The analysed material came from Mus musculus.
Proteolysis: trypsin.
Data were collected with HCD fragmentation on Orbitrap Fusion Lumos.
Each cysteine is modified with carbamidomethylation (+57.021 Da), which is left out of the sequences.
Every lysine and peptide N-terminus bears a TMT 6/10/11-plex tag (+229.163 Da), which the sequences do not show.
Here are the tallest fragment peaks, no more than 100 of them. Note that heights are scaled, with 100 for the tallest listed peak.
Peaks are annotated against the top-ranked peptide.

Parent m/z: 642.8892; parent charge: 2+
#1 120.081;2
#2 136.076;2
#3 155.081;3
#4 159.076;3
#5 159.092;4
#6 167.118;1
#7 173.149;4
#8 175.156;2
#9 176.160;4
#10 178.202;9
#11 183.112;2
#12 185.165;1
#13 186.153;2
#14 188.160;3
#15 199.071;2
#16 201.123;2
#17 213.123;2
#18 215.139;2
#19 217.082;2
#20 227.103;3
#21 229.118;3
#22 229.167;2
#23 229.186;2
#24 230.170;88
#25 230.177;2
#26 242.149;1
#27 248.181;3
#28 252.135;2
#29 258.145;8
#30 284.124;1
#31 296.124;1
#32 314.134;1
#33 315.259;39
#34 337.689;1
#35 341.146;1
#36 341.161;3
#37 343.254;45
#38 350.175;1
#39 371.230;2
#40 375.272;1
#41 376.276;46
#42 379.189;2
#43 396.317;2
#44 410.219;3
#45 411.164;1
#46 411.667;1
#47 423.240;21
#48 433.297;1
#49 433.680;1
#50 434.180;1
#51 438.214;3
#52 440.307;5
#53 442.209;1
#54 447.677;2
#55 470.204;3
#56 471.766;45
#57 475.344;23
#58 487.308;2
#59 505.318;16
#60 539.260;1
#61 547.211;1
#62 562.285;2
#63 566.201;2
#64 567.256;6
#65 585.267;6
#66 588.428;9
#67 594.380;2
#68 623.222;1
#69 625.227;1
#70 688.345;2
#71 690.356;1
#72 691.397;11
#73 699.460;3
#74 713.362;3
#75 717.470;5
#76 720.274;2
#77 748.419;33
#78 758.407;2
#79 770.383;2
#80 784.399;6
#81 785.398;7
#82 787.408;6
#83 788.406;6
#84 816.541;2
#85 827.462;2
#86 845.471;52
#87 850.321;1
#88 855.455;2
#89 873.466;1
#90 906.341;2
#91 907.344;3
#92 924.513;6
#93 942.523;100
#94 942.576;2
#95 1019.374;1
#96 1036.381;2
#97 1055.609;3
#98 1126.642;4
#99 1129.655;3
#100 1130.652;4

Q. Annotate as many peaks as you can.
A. y6 (942.523), whole tag (230.170), y5 (845.471), y1 (376.276), y6^2 (471.766), b1 (343.254), a1 (315.259), y4 (748.419), y5^2 (423.240), y2 (505.318), y3 (691.397), y6-18 (924.513), internal PPGWE (567.256), b2 (440.307), imm W (159.092), internal PPGW (438.214), internal PG (155.081), internal PGW (341.161), internal PGWE (470.204), internal PPG (252.135), y2-18 (487.308), y5-18 (827.462), b4 (594.380)

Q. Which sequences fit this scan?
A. LPPGWEK [very strong, 99%]

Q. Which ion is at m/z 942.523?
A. mz=942.523; ion=y6; description=the last 6 residues (PPGWEK), charge 1+

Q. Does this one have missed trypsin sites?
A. Count: 0.